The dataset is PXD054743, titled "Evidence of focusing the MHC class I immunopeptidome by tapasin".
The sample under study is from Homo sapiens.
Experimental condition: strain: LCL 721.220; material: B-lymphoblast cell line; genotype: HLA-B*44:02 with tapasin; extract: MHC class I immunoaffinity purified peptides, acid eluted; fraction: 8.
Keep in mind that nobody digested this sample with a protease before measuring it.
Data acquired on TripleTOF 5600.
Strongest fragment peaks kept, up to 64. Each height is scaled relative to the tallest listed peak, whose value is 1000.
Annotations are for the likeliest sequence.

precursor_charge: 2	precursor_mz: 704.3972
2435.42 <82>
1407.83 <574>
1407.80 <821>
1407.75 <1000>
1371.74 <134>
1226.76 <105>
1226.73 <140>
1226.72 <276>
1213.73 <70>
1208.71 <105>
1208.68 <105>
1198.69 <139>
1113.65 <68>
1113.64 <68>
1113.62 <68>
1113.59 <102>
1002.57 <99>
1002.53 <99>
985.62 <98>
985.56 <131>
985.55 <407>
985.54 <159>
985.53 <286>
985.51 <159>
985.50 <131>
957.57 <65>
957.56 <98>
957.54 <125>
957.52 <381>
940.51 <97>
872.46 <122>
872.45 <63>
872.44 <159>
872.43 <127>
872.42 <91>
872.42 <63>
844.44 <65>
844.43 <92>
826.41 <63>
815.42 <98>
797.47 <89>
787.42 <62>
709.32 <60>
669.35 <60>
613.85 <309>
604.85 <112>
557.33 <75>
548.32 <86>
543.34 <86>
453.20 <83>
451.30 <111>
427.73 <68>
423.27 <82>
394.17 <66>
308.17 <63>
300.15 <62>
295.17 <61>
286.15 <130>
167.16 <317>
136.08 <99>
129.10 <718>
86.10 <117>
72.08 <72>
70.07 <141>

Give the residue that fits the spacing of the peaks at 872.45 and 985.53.
The gap is 113.08, which matches leucine or isoleucine (L/I), residue mass 113.08.

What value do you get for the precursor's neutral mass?
The calculation (m/z − 1.00728) × 2 returns 1406.780 Da.

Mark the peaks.
| m/z | ion |
|---|---|
| 86.10 | imm(L/I) |
| 136.08 | imm(Y) |
| 286.15 | b2+ |
| 295.17 | y2+ |
| 548.32 | b10-H2O++ |
| 604.85 | b11-H2O++ |
| 613.85 | b11++ |
| 669.35 | b6-NH3+ |
| 815.42 | b7+ |
| 872.45 | b8+ |
| 957.54 | a9+ |
| 985.53 | b9+ |
| 1113.62 | b10+ |
| 1208.71 | b11-H2O+ |
| 1226.72 | b11+ |

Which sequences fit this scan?
REIVTSEGLKLY (high)